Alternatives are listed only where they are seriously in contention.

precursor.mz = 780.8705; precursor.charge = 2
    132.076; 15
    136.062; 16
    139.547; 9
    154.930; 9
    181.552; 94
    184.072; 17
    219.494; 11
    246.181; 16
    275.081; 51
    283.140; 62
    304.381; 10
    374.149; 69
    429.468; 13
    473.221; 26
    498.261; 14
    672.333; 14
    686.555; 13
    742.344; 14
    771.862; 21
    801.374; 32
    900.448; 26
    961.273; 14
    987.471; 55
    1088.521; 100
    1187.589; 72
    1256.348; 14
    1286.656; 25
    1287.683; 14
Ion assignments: y2 +VK at 246.181, y4 +HD at 498.261, y6 +SS at 672.333, y7 +E at 801.374, y8 +V at 900.448, y9 +S at 987.471, y10 +T at 1088.521, y11 +V at 1187.589, y12 +V at 1286.656, b2 +[Carbamidomethyl]-GC[Carbamidomethyl] at 275.081, b3 +V at 374.149, b4 +V at 473.221, precursor-18^2 at 771.862
Interpretation: [Carbamidomethyl]-GC[Carbamidomethyl]VVTSVESSHDVK (fairly high)
Modified residues: carbamidomethylation on the N-terminus and carbamidomethylation on C2 | Chemical formula: C63H105N19O25S | Precursor mass error: +0.9 ppm | Bonds covered: 9 of 13 | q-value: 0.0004 | Neutral mass: 1559.726 Da

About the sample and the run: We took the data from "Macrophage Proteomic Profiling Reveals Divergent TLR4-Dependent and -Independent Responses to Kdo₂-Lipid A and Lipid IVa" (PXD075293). Sample: Mus musculus. Experimental condition: strain: immortalized bone-marrow-derived macrophages (iBMDM); material: cells; genotype: wild type; treatment: Pam3CSK4 priming then transfected Kdo2-lipid A (double stimulation); time: 6 h priming then 24 h transfection. Protein digestion was performed with trypsin. Tandem mass spectra were obtained on LTQ Orbitrap Elite by means of HCD fragmentation.